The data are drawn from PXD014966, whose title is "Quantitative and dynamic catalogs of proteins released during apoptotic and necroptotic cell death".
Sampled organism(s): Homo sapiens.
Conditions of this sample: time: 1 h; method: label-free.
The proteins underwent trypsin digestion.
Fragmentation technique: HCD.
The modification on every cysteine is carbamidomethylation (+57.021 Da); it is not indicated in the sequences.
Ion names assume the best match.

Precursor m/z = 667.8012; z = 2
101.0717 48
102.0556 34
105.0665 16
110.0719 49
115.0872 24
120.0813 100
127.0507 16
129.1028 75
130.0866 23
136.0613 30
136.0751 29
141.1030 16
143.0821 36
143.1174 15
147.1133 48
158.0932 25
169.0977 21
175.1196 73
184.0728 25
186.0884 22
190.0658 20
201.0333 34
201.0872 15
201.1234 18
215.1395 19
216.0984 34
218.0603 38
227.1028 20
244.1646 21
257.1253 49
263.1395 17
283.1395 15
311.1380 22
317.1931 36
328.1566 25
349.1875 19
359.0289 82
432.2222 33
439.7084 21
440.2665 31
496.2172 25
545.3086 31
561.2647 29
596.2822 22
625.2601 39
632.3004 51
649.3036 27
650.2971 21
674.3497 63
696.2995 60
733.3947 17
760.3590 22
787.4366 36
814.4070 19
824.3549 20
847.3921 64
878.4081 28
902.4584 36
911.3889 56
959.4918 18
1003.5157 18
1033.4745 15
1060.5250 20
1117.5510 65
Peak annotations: 175.1196 is y1, 317.1931 is y3, 432.2222 is y4, 545.3086 is y5, 674.3497 is y6, 787.4366 is y7, 902.4584 is y8, 1003.5157 is y9, 1060.5250 is y10, 1117.5510 is y11, 218.0603 is b2, 158.0932 is y1-NH3, 190.0658 is a2, 216.0984 is int(GGT), 102.0556 is immonium E
Shortlist:
#1 GCGGTDIELDAAR | 0.99
Molecular formula: C52H87N17O22S
Calculated monoisotopic mass: 1333.5932 Da
Mass error: -4.0 ppm
Share of listed intensity explained: 27%
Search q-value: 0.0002
Precursor neutral mass: 1333.588 Da
Stretches of unproven order: G1-C2
Likely interfering peptide: AANAAENDFSVSQAEM[+15.9949]SSR [z=3] - 143.0821 is b2, 257.1253 is b3, 349.1875 is y3, 496.2172 is y4, 625.2601 is y5, 696.2995 is y6, 824.3549 is y7, 911.3889 is y8